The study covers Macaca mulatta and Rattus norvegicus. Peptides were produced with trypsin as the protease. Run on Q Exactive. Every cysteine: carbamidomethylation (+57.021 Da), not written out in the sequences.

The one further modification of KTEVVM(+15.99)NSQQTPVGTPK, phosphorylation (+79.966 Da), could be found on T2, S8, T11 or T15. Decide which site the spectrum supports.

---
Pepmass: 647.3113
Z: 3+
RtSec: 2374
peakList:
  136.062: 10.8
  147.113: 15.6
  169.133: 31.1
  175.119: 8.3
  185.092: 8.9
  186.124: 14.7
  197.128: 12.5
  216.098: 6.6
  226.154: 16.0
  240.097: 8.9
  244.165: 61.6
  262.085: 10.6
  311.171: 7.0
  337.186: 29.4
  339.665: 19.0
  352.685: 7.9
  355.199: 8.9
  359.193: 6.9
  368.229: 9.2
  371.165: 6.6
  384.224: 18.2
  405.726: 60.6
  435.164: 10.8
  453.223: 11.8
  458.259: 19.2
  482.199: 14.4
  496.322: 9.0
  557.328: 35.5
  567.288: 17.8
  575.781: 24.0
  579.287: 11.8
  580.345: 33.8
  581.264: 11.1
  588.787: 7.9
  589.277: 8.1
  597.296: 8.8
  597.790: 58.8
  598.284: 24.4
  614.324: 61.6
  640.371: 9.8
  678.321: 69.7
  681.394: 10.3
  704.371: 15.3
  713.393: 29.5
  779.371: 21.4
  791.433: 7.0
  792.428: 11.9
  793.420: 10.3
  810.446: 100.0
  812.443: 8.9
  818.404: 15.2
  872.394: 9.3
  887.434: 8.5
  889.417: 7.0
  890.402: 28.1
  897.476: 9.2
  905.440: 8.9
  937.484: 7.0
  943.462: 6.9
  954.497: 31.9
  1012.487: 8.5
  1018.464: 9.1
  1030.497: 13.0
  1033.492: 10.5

Ion(s) y6²⁺ at 339.665, y4 at 482.199 and y6 at 678.321: match for T15, no match for T11. The observation of y6²⁺ at 339.665, y6 at 678.321 and y7 at 779.371 is consistent with T15 and inconsistent with S8. b5 at 557.328, y6 at 678.321 and y7 at 779.371: consistent with T15, not with T2. So it is T15: KTEVVM(+15.99)NSQQTPVGT(+79.97)PK.

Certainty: 0.99
Peak labels: y1 147.113, y2-H2O 226.154, y2 244.165, y6²⁺ 339.665, b6²⁺ 352.685, int. TPVG 355.199, b3 359.193, y4-H3PO4 384.224, int. PVGT(+79.97) 435.164, b8²⁺ 453.223, b4 458.259, y4 482.199, b5 557.328, y6-H3PO4 580.345, y5 581.264, y6 678.321, y7-H3PO4 681.394, b6 704.371, y7 779.371, b7 818.404, b8-H2O 887.434, y8-H2O 889.417, y8-NH3 890.402, b8 905.440, y9-NH3 1018.464, b9 1033.492